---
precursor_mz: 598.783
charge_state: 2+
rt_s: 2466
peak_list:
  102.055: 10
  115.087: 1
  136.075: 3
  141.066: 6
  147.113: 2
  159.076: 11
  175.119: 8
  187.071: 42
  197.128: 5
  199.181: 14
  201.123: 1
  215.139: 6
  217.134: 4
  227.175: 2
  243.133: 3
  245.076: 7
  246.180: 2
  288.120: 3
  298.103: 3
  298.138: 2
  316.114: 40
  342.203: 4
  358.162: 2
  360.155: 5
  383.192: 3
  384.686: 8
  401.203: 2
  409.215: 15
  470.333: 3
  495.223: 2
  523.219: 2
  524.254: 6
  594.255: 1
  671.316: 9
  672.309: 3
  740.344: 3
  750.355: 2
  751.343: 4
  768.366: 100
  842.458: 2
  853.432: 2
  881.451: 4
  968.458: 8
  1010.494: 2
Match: ADEIPFDYAR 0.99
Mods: none | Formula: C54H77N13O18 | Calculated monoisotopic mass: 1195.5510 Da | Explained intensity: 79% | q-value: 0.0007 | Source protein: Magnesium-transporting ATPase, P-type 1 (mgtA1, Q180M4) | Residues: 414-423 | Precursor neutral mass: 1195.551 Da
Annotated peaks:
175.119	y(1)
409.215	y(3)
671.316	y(5)
768.366	y(6)
384.686	y(6) 2+
881.451	y(7)
1010.494	y(8)
187.071	b(2)
316.114	b(3)
750.355	y(6)-H2O
751.343	y(6)-NH3
298.103	b(3)-H2O
159.076	a(2)
288.120	a(3)
215.139	int EI-CO
243.133	int EI
245.076	int DE
358.162	int DEI
360.155	int PFD
523.219	int PFDY
594.255	int PFDYA
102.055	imm E
136.075	imm Y

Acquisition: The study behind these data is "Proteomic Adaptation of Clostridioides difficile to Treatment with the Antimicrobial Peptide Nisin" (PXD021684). Sample origin: Clostridioides difficile 630. The sample: strain: 630Δerm; genotype: wild type; material: cells; medium: brain heart infusion; treatment: none (control, before nisin); time: 0 min; extract: membrane fraction; method: Q Exactive, top10 DDA. The digest was prepared with trypsin. Precursors were fragmented using HCD.